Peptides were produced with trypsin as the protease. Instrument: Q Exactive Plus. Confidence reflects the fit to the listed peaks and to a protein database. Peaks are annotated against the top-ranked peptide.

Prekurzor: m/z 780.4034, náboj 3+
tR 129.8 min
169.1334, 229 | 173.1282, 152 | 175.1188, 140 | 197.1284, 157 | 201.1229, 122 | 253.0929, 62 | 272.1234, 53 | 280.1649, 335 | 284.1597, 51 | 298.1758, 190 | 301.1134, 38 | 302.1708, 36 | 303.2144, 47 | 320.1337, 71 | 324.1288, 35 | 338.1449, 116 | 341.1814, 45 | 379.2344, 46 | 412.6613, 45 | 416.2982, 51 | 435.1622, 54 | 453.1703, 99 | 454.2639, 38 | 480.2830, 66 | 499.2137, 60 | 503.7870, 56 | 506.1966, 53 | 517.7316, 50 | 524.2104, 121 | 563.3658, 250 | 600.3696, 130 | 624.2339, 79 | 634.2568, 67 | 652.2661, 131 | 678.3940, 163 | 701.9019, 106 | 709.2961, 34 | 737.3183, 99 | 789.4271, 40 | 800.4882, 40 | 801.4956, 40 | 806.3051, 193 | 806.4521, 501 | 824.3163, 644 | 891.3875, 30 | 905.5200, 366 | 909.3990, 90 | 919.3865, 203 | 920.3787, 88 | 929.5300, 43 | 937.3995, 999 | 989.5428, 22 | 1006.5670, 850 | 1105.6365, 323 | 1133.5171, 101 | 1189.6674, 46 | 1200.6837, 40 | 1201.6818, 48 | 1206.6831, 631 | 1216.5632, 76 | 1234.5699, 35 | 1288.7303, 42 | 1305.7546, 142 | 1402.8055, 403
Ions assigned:
* 175.1188 = y1 +R
* 303.2144 = y2 +K
* 416.2982 = y3 +L
* 563.3658 = y4 +F
* 678.3940 = y5 +D
* 806.4521 = y6 +Q
* 905.5200 = y7 +V
* 1006.5670 = y8 +T
* 503.7870 = y8^2
* 1105.6365 = y9 +V
* 1206.6831 = y10 +T
* 1305.7546 = y11 +V
* 1402.8055 = y12 +P
* 701.9019 = y12^2
* 338.1449 = b3 +EAH
* 453.1703 = b4 +D
* 524.2104 = b5 +A
* 652.2661 = b6 +Q
* 709.2961 = b7 +G
* 824.3163 = b8 +D
* 412.6613 = b8^2
* 937.3995 = b9 +I
* 517.7316 = b10^2 +P
* 1133.5171 = b11 +V
* 1234.5699 = b12 +T
* 789.4271 = y6-NH3
* 989.5428 = y8-NH3
* 1189.6674 = y10-NH3
* 1288.7303 = y11-NH3
* 320.1337 = b3-H2O
* 435.1622 = b4-H2O
* 506.1966 = b5-H2O
* 634.2568 = b6-H2O
* 806.3051 = b8-H2O
* 919.3865 = b9-H2O
* 920.3787 = b9-NH3
* 1216.5632 = b12-H2O
* 909.3990 = a9
* 169.1334 = internal PV-CO
* 173.1282 = internal VT-CO
* 197.1284 = internal PV
* 201.1229 = internal VT
* 253.0929 = internal HD
* 280.1649 = internal PVT-H2O
* 284.1597 = internal TVT-H2O
* 298.1758 = internal PVT
* 301.1134 = internal QGD
* 302.1708 = internal TVT
* 324.1288 = internal AHD
Rank 1: EAHDAQGDIPVTVTVQDFLKR
Estimated probability: 99%
Not ruled out: none in contention
Matched intensity: 91%; Cleavages seen: 18 of 20; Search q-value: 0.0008; Observed mass: 2338.188 Da; Specificity: one end was not made by the enzyme